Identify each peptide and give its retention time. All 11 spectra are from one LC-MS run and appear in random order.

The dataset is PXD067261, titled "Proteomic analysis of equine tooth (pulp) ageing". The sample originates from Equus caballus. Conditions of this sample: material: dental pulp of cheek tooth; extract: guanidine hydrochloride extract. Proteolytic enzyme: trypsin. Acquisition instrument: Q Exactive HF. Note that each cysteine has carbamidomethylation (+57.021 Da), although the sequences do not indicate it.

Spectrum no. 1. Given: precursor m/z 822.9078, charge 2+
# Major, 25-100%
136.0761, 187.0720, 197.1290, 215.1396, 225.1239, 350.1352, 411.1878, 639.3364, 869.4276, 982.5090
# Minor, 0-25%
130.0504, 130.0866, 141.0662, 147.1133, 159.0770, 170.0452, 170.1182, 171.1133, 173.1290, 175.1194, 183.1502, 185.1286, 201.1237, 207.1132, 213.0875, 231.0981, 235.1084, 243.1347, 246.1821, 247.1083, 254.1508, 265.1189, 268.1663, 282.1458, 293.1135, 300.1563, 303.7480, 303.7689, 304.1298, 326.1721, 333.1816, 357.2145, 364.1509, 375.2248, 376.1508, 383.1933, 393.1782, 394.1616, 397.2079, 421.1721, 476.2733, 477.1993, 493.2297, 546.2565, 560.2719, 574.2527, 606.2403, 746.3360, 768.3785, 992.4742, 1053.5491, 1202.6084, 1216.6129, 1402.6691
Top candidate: ELGEYALTEYTEVK (prob. 99%)
What each peak is:
y1-NH3+	130.0866
imm. Y	136.0761
y1+	147.1133
internal GE-CO	159.0770
internal LG	171.1133
internal AL	185.1286
internal GE	187.0720
internal YA-CO	207.1132
internal TE-H2O	213.0875
a2+	215.1396
b2-H2O+	225.1239
internal TE	231.0981
internal YA	235.1084
b2+	243.1347
y2+	246.1821
internal YT-H2O	247.1083
internal YT	265.1189
b3-H2O+	282.1458
internal EY	293.1135
b3+	300.1563
internal GEY	350.1352
y3-H2O+	357.2145
internal EYA	364.1509
y3+	375.2248
internal TEY-H2O	376.1508
internal TEY	394.1616
b4-H2O+	411.1878
internal GEYA	421.1721
y4+	476.2733
internal YTEV	493.2297
b5-H2O+	574.2527
y5+	639.3364
y6+	768.3785
y7+	869.4276
y8+	982.5090
y9+	1053.5491
y10+	1216.6129
y12+	1402.6691
Retention time: 55.2 min

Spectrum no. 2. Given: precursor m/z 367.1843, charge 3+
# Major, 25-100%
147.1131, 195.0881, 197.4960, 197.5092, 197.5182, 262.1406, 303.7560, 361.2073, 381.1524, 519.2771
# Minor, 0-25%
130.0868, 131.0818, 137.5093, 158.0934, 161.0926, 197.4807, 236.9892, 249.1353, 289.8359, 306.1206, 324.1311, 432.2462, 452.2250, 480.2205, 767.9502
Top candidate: GHEGVTSAVDK (prob. 99%)
What each peak is:
y1-NH3+	130.0868
y1+	147.1131
b2+	195.0881
y2+	262.1406
b3-H2O+	306.1206
b3+	324.1311
y3+	361.2073
b4+	381.1524
y4+	432.2462
a5+	452.2250
b5+	480.2205
y5+	519.2771
Retention time: 18.8 min

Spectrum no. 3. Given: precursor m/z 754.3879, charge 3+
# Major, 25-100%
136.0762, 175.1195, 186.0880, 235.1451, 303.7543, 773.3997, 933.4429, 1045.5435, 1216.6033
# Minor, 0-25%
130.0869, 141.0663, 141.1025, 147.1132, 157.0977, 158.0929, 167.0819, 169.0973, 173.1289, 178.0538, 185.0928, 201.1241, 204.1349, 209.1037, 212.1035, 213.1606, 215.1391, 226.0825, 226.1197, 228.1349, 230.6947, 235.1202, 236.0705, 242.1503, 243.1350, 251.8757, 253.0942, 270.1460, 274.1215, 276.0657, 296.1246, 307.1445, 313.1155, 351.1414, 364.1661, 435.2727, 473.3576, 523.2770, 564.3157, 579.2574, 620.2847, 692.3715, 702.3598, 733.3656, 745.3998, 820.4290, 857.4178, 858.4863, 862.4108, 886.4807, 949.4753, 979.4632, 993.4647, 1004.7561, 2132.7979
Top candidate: IRETMAALQSDPQQQELFR (prob. 99%)
What each peak is:
y1-NH3+	158.0929
y1+	175.1195
internal MAA	274.1215
y3+	435.2727
y8++	523.2770
y4+	564.3157
y5+	692.3715
b6+	702.3598
a7+	745.3998
b7+	773.3997
y6+	820.4290
a8+	858.4863
b8+	886.4807
y8+	1045.5435
b11+	1216.6033
Retention time: 49.2 min

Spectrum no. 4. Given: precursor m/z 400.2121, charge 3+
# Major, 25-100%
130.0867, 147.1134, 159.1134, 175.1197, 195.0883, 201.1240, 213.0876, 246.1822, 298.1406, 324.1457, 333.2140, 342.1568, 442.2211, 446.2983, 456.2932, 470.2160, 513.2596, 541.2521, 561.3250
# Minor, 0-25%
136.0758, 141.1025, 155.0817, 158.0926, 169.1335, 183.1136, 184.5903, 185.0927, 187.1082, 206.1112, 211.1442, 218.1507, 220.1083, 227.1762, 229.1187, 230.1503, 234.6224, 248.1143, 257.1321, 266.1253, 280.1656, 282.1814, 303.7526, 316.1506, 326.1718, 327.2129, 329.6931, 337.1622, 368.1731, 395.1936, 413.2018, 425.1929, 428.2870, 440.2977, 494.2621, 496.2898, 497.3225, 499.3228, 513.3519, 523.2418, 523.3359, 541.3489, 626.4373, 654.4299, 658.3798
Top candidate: GFHGAAPDISVK (prob. 99%)
What each peak is:
y1-NH3+	130.0867
y1+	147.1134
internal SV-CO	159.1134
internal IS-H2O	183.1136
internal PD-CO	185.0927
internal SV	187.1082
internal HG	195.0883
internal IS	201.1240
internal PD	213.0876
internal DI	229.1187
y2+	246.1822
internal HGA	266.1253
internal DIS-H2O	298.1406
internal DIS	316.1506
b3-H2O+	324.1457
internal PDI	326.1718
y6++	329.6931
y3+	333.2140
internal HGAA	337.1622
b3+	342.1568
internal PDIS	413.2018
y4-H2O+	428.2870
a5+	442.2211
y4+	446.2983
b5+	470.2160
a6+	513.2596
b6-H2O+	523.2418
b6+	541.2521
y5+	561.3250
y6+	658.3798
Retention time: 33.5 min

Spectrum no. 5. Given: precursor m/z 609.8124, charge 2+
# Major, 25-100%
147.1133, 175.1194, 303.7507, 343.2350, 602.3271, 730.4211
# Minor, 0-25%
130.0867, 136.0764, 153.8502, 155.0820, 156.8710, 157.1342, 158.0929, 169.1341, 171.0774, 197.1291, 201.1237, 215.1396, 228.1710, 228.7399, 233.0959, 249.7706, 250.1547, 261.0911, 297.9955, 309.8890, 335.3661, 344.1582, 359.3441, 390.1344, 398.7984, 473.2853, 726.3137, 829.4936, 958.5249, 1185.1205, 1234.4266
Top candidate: MEEVKEANLR (prob. 99%)
What each peak is:
y1-NH3+	158.0929
y1+	175.1194
a2+	233.0959
b2+	261.0911
b3+	390.1344
y4+	473.2853
y5+	602.3271
y6+	730.4211
y7+	829.4936
Retention time: 24.9 min

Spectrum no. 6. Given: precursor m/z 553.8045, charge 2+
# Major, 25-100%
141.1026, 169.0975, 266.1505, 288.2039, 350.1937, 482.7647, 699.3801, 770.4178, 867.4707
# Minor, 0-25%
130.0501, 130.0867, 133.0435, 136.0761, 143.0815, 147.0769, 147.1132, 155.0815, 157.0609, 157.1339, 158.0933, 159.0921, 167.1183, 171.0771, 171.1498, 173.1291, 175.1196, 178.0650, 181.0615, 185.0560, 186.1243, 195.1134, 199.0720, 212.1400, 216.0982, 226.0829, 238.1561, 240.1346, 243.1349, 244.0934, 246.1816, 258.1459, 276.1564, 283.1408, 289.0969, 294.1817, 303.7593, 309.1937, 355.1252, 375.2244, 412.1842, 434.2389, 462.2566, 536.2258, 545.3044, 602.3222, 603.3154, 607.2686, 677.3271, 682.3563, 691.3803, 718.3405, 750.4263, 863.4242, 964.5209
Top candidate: AAPPAPGGAELR (prob. 99%)
What each peak is:
internal AP-CO	141.1026
b2+	143.0815
internal PG	155.0815
y1-NH3+	158.0933
internal PP-CO	167.1183
internal AP	169.0975
y1+	175.1196
internal PP	195.1134
a3+	212.1400
b3+	240.1346
internal EL	243.1349
internal APP	266.1505
internal APGG	283.1408
y2+	288.2039
y7++	350.1937
internal PGGAE	412.1842
y9++	434.2389
y10++	482.7647
y5+	545.3044
y6+	602.3222
y7-NH3+	682.3563
y7+	699.3801
y8+	770.4178
y9+	867.4707
y10+	964.5209
Retention time: 29.3 min

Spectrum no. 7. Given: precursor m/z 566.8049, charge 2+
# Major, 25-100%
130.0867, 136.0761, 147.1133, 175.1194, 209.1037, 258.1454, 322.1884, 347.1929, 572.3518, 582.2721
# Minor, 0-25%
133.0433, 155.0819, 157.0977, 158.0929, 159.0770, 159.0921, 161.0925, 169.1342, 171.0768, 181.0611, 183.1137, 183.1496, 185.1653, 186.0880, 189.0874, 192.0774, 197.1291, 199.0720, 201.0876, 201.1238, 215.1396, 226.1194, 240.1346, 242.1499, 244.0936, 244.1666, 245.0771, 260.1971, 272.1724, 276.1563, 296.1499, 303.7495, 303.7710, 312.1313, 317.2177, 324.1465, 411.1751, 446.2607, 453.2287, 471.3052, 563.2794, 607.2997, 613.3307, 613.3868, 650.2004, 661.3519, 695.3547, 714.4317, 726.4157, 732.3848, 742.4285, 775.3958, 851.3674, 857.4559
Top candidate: EDLRVLMEK (prob. 98%)
What each peak is:
y1-NH3+	130.0867
y1+	147.1133
b2+	245.0771
y2-H2O+	258.1454
y2+	276.1563
b5+	613.3307
b6+	726.4157
b7+	857.4559
Retention time: 40.0 min

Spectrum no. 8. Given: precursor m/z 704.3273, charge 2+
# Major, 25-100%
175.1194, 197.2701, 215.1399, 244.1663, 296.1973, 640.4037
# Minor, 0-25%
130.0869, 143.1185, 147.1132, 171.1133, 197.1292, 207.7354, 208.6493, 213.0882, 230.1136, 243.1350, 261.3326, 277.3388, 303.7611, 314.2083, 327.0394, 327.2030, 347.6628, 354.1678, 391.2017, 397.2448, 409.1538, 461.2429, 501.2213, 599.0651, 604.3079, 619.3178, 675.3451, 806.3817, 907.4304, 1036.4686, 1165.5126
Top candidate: ELEETMAGERDK (prob. 99%)
What each peak is:
y1-NH3+	130.0869
y1+	147.1132
a2+	215.1399
b2+	243.1350
b3-H2O+	354.1678
b4+	501.2213
y5+	604.3079
y6+	675.3451
y7+	806.3817
y8+	907.4304
y9+	1036.4686
y10+	1165.5126
Retention time: 24.7 min

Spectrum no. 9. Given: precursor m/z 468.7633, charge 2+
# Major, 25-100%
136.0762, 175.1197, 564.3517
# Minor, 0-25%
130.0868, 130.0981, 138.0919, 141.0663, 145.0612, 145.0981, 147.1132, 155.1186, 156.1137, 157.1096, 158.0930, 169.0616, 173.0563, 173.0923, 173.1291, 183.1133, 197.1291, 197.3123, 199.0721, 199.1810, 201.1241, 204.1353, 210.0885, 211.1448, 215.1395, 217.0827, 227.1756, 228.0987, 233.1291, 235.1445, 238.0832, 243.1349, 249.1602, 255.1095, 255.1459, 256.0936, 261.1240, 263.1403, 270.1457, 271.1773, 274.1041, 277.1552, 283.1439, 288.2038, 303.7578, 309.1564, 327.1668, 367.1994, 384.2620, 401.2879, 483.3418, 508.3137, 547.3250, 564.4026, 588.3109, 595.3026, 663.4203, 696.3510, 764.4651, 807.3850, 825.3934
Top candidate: GDTVYILR (prob. 99%)
What each peak is:
imm. Y	136.0762
a2+	145.0612
y1-H2O+	157.1096
y1-NH3+	158.0930
b2+	173.0563
internal TV-CO	173.1291
y1+	175.1197
internal TV-H2O	183.1133
internal DT-H2O	199.0721
internal IL-CO	199.1810
internal TV	201.1241
internal DT	217.0827
internal IL	227.1756
internal VY-CO	235.1445
internal YI-CO	249.1602
b3-H2O+	256.0936
internal VY	263.1403
y2-NH3+	271.1773
b3+	274.1041
internal YI	277.1552
y2+	288.2038
y3-NH3+	384.2620
y3+	401.2879
y4-NH3+	547.3250
y4+	564.3517
y5+	663.4203
y6+	764.4651
Retention time: 40.8 min

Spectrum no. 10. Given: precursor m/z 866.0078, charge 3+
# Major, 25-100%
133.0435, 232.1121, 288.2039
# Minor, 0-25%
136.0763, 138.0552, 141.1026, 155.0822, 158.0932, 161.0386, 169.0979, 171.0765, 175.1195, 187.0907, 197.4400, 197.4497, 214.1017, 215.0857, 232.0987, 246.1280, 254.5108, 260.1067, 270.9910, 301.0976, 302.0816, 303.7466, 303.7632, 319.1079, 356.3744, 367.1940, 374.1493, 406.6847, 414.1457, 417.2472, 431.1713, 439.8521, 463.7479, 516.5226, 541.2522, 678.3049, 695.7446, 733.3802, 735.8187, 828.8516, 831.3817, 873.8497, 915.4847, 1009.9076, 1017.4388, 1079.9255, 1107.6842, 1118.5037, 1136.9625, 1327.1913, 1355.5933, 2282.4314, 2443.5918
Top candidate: CVNGM(ox)CICDDGYTGEDCRELR (prob. 99%)
What each peak is:
a1+	133.0435
imm. Y	136.0763
y1-NH3+	158.0932
y1+	175.1195
a2+	232.1121
b2+	260.1067
y2+	288.2039
internal NGM(ox)	319.1079
y5++	367.1940
b3+	374.1493
b4-NH3+	414.1457
y3+	417.2472
b4+	431.1713
y11++	678.3049
y5+	733.3802
y12++	735.8187
y6-NH3+	831.3817
y16++	1009.9076
y8-NH3+	1017.4388
y11+	1355.5933
Retention time: 37.3 min

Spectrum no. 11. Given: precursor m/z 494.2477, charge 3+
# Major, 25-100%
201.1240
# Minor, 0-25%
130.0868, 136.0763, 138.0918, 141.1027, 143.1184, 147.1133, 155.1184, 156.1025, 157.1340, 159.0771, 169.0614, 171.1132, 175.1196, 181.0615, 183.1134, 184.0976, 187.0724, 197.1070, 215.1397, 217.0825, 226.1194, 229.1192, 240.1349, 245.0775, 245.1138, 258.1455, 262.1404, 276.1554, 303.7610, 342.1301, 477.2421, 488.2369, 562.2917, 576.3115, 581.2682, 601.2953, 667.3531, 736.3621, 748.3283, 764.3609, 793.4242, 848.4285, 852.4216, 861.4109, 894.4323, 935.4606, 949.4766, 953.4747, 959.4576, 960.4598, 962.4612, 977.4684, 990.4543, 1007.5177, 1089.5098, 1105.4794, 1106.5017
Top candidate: DLEGLTQRYEEK (prob. 99%)
What each peak is:
y1-NH3+	130.0868
imm. Y	136.0763
internal GL-CO	143.1184
y1+	147.1133
internal EG-CO	159.0771
internal EG-H2O	169.0614
internal GL	171.1132
internal EG	187.0724
a2+	201.1240
internal LT	215.1397
b2+	229.1192
y2-H2O+	258.1455
y2+	276.1554
y7++	477.2421
precursor-H2O+++	488.2369
y9++	562.2917
y6+	852.4216
y7-H2O+	935.4606
y7+	953.4747
Retention time: 39.5 min